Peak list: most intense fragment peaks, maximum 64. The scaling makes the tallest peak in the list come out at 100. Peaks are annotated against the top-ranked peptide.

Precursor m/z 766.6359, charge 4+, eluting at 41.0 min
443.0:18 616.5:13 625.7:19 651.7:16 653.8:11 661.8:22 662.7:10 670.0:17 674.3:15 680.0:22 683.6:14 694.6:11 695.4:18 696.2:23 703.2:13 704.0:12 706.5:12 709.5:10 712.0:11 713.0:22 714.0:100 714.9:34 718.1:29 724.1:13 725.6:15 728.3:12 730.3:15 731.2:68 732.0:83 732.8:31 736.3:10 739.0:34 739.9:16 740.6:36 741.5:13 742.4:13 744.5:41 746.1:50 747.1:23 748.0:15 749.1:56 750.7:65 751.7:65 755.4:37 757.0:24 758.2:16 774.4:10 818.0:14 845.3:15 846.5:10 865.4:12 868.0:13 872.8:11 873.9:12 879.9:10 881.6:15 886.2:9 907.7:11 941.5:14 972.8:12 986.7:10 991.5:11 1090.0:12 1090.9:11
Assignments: 744.5 y7+, 845.3 y8+ +T, 653.8 b11++, 881.6 b15++, 728.3 b6-NH3+, 740.6 b19+++ or y20+++
Rank 1: (cam)-ALNDHHVYLEGTLLKPNM(ox)VTAGHAC(cam)TK (prob. 0.10) or ALNDH(cam)HVYLEGTLLKPNM(ox)VTAGHAC(cam)TK (prob. 0.10) or ALNDHH(cam)VYLEGTLLKPNM(ox)VTAGHAC(cam)TK (prob. 0.10)
The doubt is over which residue is modified.
Observed mass: 3062.514 Da

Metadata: The sample: material: liver. For digestion, trypsin was used. Fragmentation technique: CID. Expect fragment mass errors of up to 0.5 m/z.